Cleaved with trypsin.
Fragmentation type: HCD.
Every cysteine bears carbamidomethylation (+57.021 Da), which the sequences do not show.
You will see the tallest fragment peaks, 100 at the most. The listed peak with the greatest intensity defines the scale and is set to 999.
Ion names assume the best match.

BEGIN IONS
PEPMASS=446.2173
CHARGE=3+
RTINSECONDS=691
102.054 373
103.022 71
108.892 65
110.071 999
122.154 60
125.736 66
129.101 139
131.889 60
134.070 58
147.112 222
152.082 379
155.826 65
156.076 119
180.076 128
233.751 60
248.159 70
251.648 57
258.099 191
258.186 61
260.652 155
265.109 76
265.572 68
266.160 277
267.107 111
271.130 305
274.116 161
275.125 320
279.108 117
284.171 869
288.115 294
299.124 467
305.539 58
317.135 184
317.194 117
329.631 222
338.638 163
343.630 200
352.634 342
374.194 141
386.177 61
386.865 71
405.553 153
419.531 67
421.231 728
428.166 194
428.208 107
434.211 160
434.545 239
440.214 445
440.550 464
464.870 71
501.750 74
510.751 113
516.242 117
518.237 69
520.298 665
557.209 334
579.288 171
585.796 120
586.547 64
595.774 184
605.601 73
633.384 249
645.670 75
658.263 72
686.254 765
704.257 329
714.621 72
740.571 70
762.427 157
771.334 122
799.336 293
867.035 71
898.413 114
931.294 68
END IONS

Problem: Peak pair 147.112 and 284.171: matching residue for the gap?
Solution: Difference 137.059, in line with histidine (H) (residue mass 137.059).

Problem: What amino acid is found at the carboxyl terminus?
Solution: Lysine, K.

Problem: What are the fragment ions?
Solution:
- y1+ +K, 147.112
- y2+ +H, 284.171
- y3+ +H, 421.231
- y4+ +V, 520.298
- y4++, 260.652
- y5+ +I, 633.384
- y5++, 317.194
- y6+ +E, 762.427
- y8++ +EE, 510.751
- y9++ +H, 579.288
- b1+ +[+42.0106]-H, 180.076
- b2+ +H, 317.135
- b4++ +EE, 288.115
- b5+ +E, 704.257
- b5++, 352.634
- b9++, 595.774
- y1-H2O+, 129.101
- y2-H2O+, 266.160
- y8-H2O++, 501.750
- b2-H2O+, 299.124
- b3-H2O+, 428.166
- b4-H2O+, 557.209
- b4-H2O++, 279.108
- b5-H2O+, 686.254
- b5-H2O++, 343.630
- b6-H2O+, 799.336
- b7-H2O+, 898.413
- b8-H2O++, 518.237
- a1+, 152.082
- precursor-H2O+++, 440.214
- precursor-NH3+++, 440.550
- int. HE, 267.107
- int. HH, 275.125
- int. VHH, 374.194
- immonium E, 102.054
- immonium H, 110.071

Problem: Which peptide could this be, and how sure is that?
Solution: [+42.0106]-HHEEEIVHHK
P(correct): 99%

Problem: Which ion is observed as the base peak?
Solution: m/z 110.071 = immonium H; the immonium ion of histidine.

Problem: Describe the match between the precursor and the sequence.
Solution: Theory gives m/z 446.2179; the error is then -1.4 ppm.